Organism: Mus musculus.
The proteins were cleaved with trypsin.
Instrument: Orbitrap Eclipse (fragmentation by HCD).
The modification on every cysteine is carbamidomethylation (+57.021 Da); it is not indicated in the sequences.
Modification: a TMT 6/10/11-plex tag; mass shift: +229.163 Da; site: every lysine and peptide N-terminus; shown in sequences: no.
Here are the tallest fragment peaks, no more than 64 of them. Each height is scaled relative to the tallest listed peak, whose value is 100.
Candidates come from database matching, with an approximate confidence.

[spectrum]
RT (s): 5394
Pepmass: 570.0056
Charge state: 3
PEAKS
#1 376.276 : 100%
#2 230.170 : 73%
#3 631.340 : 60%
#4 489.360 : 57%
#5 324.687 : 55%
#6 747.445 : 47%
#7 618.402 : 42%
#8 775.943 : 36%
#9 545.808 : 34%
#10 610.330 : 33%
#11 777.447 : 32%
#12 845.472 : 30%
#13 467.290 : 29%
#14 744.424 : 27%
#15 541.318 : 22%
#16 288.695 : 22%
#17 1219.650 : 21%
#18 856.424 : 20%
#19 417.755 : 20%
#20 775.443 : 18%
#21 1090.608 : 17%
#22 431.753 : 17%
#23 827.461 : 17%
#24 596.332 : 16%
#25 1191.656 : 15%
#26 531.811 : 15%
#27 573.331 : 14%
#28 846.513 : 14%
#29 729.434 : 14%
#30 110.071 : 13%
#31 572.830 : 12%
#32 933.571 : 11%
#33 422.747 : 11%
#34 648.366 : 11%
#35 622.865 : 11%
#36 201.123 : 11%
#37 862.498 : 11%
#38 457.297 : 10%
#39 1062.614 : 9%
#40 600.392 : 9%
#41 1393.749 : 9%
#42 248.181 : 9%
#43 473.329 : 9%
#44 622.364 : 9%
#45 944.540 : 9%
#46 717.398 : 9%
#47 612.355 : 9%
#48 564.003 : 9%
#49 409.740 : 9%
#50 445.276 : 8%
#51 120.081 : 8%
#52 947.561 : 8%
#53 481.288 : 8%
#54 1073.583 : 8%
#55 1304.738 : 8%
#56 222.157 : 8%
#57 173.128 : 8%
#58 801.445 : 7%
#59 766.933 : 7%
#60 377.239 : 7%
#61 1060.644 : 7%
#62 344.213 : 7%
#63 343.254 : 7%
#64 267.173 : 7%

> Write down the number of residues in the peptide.
Its length is 10 residues.

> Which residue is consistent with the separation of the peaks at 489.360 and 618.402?
The step is 129.042; glutamate (E) has residue mass 129.043 and matches it.

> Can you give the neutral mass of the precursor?
Evaluating 3 × (m/z − 1.00728) gives 1706.995 Da.

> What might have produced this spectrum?
FRDLTVEELK [0.99]

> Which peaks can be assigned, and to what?
y1+ at 376.276, y2+ at 489.360, y3+ at 618.402, y4+ at 747.445, y5+ at 846.513, y6+ at 947.561, y7+ at 1060.644, b1+ at 377.239, b2++ at 267.173, b3+ at 648.366, b3++ at 324.687, b5+ at 862.498, b5++ at 431.753, b6++ at 481.288, b7+ at 1090.608, b7++ at 545.808, b8+ at 1219.650, b8++ at 610.330, y3-H2O+ at 600.392, y4-H2O+ at 729.434, b3-NH3+ at 631.340, b4-NH3+ at 744.424, b5-NH3+ at 845.472, b5-H2O++ at 422.747, b6-NH3+ at 944.540, b7-NH3+ at 1073.583, a7+ at 1062.614, a8+ at 1191.656, precursor-H2O+++ at 564.003, TV-CO internal at 173.128, TV internal at 201.123, immonium F at 120.081, intact tag at 230.170

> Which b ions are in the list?
b1, b2, b3, b5, b6, b7 and b8.

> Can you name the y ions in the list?
y1, y2, y3, y4, y5, y6 and y7.